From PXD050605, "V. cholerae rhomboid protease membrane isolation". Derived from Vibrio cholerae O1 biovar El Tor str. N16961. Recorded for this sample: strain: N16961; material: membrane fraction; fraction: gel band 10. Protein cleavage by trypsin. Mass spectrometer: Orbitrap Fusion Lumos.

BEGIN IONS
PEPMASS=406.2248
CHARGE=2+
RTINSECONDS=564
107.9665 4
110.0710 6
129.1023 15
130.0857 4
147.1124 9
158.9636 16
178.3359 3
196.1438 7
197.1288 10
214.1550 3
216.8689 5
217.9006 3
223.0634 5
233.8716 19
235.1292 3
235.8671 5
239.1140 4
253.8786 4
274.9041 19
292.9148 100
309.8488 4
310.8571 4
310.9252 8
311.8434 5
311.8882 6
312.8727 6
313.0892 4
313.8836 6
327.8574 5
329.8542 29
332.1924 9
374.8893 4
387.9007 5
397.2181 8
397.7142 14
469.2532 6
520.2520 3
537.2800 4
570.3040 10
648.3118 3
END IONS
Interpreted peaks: 147.1124 (y1) | 332.1924 (y3) | 469.2532 (y4) | 235.1292 (y4 2+) | 570.3040 (y5) | 537.2800 (b5) | 129.1023 (y1-H2O) | 130.0857 (y1-NH3) | 520.2520 (b5-NH3) | 648.3118 (b6-NH3) | 214.1550 (a2) | 397.2181 (precursor-H2O 2+) | 397.7142 (precursor-NH3 2+) | 110.0710 (immonium H)
Proposed peptide: QLTHGQK
Reliability: confident, 99%
Also possible: none close
Formula: C34H58N12O11
Monoisotopic mass: 810.4348 Da
Share of listed intensity explained: 25%
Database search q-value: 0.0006
Taxon: Vibrio cholerae
Neutral mass: 810.435 Da
Residues whose order the peaks leave open: Q1-L2